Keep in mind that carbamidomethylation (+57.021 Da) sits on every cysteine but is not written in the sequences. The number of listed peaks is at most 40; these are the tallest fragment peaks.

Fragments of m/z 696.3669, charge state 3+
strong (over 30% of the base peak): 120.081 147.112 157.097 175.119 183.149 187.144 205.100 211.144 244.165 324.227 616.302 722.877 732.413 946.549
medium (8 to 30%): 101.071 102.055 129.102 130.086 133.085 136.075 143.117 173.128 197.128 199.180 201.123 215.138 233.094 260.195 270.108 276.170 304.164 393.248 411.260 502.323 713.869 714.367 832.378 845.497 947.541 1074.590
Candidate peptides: {"TMPILSPGN(+0.98)TQTLTELELK": "90%", "TMPILSPGNTQ(+0.98)TLTELELK": "5%"}
Modifications: deamidation on N9
Molecular formula: C91H155N21O32S
Precursor error: -3.8 ppm
Bond coverage: 9 of 18
Protein: Nuclear pore complex protein Nup85 (NUP85, Q9BW27)
Protein positions: 239-257
Species: Homo sapiens
Precursor neutral mass: 2086.079 Da
Residues the ladder does not order: T1-M2, P3-S6, P7-T10, T14-E15, L16-E17
Assignments for the leading candidate: y1 at 147.112, y2 at 260.195, y4 at 502.323, y6 at 732.413, y7 at 845.497, y8 at 946.549, y9 at 1074.590, y13^2+ at 722.877, b2 at 233.094, y1-H2O at 129.102, y1-NH3 at 130.086, y13-H2O^2+ at 713.869, y13-NH3^2+ at 714.367, a2 at 205.100, internal PGN(+0.98) at 270.108, internal PIL at 324.227, internal PILS at 411.260, immonium Q at 101.071, immonium E at 102.055

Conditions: The sample analysed here came from Homo sapiens. Experimental condition: material: colorectal tissue, microdissected cells (FFPE); clinical group: adenoma. The digest was prepared with trypsin. The technique used to fragment the peptides was HCD.